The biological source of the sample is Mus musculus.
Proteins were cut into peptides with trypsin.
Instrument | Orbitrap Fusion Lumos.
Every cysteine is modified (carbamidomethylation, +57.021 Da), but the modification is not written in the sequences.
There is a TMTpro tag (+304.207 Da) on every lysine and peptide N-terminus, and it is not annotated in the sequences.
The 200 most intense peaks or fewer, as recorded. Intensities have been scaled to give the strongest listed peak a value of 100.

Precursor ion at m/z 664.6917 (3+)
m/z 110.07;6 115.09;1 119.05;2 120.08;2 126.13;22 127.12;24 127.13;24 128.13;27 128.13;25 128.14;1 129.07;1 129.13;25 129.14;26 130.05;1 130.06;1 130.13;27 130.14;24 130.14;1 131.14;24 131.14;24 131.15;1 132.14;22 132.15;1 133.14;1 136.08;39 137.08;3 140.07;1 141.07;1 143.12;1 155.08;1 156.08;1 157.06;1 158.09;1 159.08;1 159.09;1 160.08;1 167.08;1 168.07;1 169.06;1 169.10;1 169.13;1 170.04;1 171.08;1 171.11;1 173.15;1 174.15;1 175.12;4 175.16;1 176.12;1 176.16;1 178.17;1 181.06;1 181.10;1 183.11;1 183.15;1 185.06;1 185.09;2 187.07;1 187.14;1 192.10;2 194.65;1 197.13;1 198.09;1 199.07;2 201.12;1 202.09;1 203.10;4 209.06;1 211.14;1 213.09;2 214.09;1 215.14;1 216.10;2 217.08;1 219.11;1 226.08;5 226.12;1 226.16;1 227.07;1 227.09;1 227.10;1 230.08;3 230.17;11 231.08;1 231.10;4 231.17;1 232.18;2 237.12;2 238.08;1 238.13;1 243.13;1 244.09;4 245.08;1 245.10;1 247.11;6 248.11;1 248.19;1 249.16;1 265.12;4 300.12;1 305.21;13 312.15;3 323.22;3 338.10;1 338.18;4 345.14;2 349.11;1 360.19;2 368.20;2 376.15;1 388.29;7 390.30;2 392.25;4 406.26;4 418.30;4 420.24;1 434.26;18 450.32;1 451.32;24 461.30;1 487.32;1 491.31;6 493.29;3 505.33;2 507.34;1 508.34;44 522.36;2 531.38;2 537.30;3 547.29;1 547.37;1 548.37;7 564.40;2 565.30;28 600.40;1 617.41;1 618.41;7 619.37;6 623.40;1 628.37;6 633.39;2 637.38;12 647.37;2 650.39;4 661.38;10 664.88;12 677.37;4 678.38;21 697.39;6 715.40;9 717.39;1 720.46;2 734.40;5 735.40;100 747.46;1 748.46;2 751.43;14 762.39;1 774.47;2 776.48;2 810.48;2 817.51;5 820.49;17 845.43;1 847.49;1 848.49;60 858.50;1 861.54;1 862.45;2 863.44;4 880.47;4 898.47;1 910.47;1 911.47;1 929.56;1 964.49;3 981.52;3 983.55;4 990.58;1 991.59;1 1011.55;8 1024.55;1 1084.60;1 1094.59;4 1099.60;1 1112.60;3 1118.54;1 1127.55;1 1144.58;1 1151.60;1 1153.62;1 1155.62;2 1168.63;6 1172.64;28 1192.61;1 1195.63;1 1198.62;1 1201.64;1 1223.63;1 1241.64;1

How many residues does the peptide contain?
Residue count: 12.

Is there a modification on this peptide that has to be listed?
Negative.

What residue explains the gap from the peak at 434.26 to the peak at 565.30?
The match is methionine (M): gap 131.04, residue mass 131.04.

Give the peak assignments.
451.32: y(1), 226.16: y(1)++, 508.34: y(2), 637.38: y(3), 751.43: y(4), 880.47: y(5), 981.52: y(6), 1144.58: y(7), 434.26: b(1), 565.30: b(2), 678.38: b(3), 735.40: b(4), 848.49: b(5), 1011.55: b(6), 1112.60: b(7), 1241.64: b(8), 491.31: y(2)-NH3, 619.37: y(3)-H2O, 734.40: y(4)-NH3, 862.45: y(5)-H2O, 863.44: y(5)-NH3, 964.49: y(6)-NH3, 1127.55: y(7)-NH3, 547.29: b(2)-H2O, 717.39: b(4)-H2O, 1094.59: b(7)-H2O, 1223.63: b(8)-H2O, 406.26: a(1), 537.30: a(2), 650.39: a(3), 820.49: a(5), 983.55: a(6), 1084.60: a(7), 143.12: int. LG-CO, 159.08: int. EG-CO, 169.06: int. EG-H2O, 171.11: int. LG, 187.07: int. EG, 203.10: int. TE-CO, 213.09: int. TE-H2O, 216.10: int. EN-CO, 226.08: int. EN-H2O, 231.10: int. TE, 237.12: int. YT-CO, 244.09: int. EN, 247.11: int. YT-H2O, 265.12: int. YT, 345.14: int. TEN, 136.08: immonium Y, 305.21: intact tag, 126.13: reporter, 127.12: reporter, 127.13: reporter, 128.13: reporter, 128.13: reporter, 128.14: reporter, 129.13: reporter, 129.14: reporter, 130.13: reporter, 130.14: reporter, 130.14: reporter, 131.14: reporter, 131.14: reporter, 131.15: reporter, 132.14: reporter, 132.15: reporter, 133.14: reporter, 137.08: immonium Y iso1, 214.09: int. TE-H2O iso1, 238.13: int. YT-CO iso1, 245.10: int. EN iso1, 248.11: int. YT-H2O iso1

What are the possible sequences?
EMLGLYTENEGK
Match probability: 0.99
Close rivals: none